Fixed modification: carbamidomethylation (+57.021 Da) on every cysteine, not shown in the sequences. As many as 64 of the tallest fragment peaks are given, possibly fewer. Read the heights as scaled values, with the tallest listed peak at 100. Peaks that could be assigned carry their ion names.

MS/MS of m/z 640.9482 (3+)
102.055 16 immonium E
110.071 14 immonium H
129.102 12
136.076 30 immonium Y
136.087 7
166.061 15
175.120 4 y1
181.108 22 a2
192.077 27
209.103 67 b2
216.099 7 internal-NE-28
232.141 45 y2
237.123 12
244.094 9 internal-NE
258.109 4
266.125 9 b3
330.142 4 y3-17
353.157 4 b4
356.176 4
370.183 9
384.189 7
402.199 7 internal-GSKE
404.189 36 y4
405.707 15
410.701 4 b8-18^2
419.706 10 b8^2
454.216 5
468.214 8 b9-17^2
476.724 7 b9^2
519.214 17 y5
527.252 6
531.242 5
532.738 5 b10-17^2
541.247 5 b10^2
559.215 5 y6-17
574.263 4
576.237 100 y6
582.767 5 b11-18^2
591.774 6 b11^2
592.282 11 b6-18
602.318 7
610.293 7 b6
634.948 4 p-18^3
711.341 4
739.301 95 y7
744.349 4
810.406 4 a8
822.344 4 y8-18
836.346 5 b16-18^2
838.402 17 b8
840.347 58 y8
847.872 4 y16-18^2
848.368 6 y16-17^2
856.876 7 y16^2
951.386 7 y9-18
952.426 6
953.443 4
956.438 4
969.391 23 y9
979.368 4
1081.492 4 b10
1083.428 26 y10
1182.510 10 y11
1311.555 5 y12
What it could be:
1. AHGSKEEVNETYGDGDGR [99%]
Formula: C77H117N25O33 | Calculated monoisotopic mass: 1919.8246 Da | Precursor error: -0.9 ppm | Share of listed intensity explained: 82% | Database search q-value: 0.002 | Species: Homo sapiens | Neutral mass: 1919.823 Da | Specificity: one end was not made by the enzyme | Order not fixed by the main ion series: A1-H2, K5-E6, G15-D16

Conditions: Sample origin: Homo sapiens. Recorded for this sample: strain: HEK293T; material: cells, anti-FLAG immunoprecipitate (DVL3 gel band); genotype: FLAG-DVL3 overexpression; treatment: CK2α co-expression; extract: TiO2 phosphopeptide enrichment. Proteins were digested with trypsin. Measured on LTQ Orbitrap Elite (HCD).